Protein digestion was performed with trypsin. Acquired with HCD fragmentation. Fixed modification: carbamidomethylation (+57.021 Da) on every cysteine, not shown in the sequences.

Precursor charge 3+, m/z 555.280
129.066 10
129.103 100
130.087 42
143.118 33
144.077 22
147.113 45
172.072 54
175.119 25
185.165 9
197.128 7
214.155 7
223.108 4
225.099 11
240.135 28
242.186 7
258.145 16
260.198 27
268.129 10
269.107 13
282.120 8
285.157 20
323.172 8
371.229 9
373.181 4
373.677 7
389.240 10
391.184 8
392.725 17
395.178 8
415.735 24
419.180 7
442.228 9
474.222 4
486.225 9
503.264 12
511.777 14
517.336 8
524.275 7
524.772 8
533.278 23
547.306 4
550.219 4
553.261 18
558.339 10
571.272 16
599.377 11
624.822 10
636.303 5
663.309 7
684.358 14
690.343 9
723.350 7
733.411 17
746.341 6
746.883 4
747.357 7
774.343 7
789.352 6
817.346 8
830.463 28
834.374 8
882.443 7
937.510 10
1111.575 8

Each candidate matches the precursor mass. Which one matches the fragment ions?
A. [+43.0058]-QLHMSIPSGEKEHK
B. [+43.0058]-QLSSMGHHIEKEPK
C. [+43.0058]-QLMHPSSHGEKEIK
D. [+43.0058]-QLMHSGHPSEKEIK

It's D: [+43.0058]-QLMHSGHPSEKEIK.

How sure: confident, 99%
Peaks accounted for:
ion	m/z
y1	147.113
y2	260.198
y3	389.240
y4	517.336
y6	733.411
y7	830.463
y7 2+	415.735
y10	1111.575
y11 2+	624.822
y12 2+	690.343
y13 2+	746.883
b1	172.072
b2	285.157
b4	553.261
b7	834.374
y1-H2O	129.103
y1-NH3	130.087
y2-H2O	242.186
y3-H2O	371.229
b2-NH3	268.129
b7-NH3	817.346
a1	144.077
HS internal	225.099
EK-H2O internal	240.135
EK internal	258.145
MH internal	269.107
HSG internal	282.120
HSGH internal	419.180
PSEK internal	442.228
SEKE internal	474.222
PSEKE internal	571.272
PSEKEI internal	684.358